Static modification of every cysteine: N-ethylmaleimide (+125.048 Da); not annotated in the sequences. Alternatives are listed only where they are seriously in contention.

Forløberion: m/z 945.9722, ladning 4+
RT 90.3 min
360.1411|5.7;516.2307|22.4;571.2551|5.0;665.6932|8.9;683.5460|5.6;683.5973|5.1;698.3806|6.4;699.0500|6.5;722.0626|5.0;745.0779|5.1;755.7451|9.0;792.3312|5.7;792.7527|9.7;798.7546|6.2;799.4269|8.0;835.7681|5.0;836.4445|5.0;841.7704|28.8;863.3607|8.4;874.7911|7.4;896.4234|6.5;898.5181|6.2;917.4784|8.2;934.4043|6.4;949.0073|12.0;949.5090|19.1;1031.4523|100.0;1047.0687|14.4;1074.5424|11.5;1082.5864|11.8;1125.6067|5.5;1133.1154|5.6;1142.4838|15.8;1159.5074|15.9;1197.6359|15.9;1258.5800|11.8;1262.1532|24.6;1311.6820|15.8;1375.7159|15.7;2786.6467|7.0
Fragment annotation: 792.3312 (y6) | 863.3607 (y7) | 934.4043 (y8) | 1031.4523 (y9) | 516.2307 (y9 2+) | 1159.5074 (y10) | 1258.5800 (y11) | 949.0073 (b18 2+) | 1047.0687 (b20 2+) | 698.3806 (b20 3+) | 1082.5864 (b21 2+) | 722.0626 (b21 3+) | 1133.1154 (b22 2+) | 755.7451 (b22 3+) | 1197.6359 (b23 2+) | 798.7546 (b23 3+) | 1262.1532 (b24 2+) | 841.7704 (b24 3+) | 1311.6820 (b25 2+) | 874.7911 (b25 3+) | 1375.7159 (b26 2+) | 917.4784 (b26 3+) | 1142.4838 (y10-NH3) | 571.2551 (y10-H2O 2+) | 360.1411 (internal TEE) | 949.5090 (b18 2+ M+1)
Peptide call: AATEPKPKPVEKPAPEPEPVATEEVQPAAEEEEEK - 0.90
Share of listed intensity explained: 81%
Bond coverage: 11 of 34
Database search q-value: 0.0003
Precursor neutral mass: 3779.860 Da
Order not shown by the fragments: A1-E18, P19-V20, E30-K35

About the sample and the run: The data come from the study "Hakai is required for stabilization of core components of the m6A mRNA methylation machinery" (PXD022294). Species of origin: Drosophila melanogaster. Enzymatic digestion was performed using trypsin. Tandem mass spectra were obtained on Q Exactive Plus by means of HCD fragmentation.